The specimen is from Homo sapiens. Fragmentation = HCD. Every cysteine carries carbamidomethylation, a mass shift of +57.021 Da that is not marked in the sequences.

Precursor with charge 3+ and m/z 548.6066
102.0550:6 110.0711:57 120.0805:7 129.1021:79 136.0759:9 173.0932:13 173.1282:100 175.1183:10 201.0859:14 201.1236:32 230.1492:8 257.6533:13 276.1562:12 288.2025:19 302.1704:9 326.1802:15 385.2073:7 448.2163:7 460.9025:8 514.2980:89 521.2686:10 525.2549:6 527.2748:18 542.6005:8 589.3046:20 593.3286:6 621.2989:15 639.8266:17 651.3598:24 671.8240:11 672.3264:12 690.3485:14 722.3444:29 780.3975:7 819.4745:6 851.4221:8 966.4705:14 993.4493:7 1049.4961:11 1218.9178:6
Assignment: SLTTKM(ox)DAEHPELR
Conf.: 99%
Molecular formula: C68H114N20O25S
Error: -0.3 ppm
From protein: Secernin-1 (SCRN1, Q12765)
Location: 192-205
Species: Homo sapiens
Neutral mass: 1642.798 Da
Residues whose order the peaks leave open: S1-L2, K5-M6, P11-E12
Fragment matches: 175.1183: y1, 288.2025: y2, 514.2980: y4, 257.6533: y4²⁺, 651.3598: y5, 326.1802: y5²⁺, 780.3975: y6, 851.4221: y7, 966.4705: y8, 621.2989: y10²⁺, 671.8240: y11²⁺, 448.2163: y11³⁺, 722.3444: y12²⁺, 201.1236: b2, 302.1704: b3, 993.4493: b9, 1049.4961: y9-CH4SO, 589.3046: y10-CH4SO²⁺, 639.8266: y11-CH4SO²⁺, 690.3485: y12-CH4SO²⁺, 385.2073: b4-H2O, 173.1282: a2, 527.2748: precursor-CH4SO³⁺, 542.6005: precursor-H2O³⁺, 173.0932: int. AE-CO, 201.0859: int. AE, 230.1492: int. TK, 102.0550: imm(E), 110.0711: imm(H), 672.3264: y11²⁺+i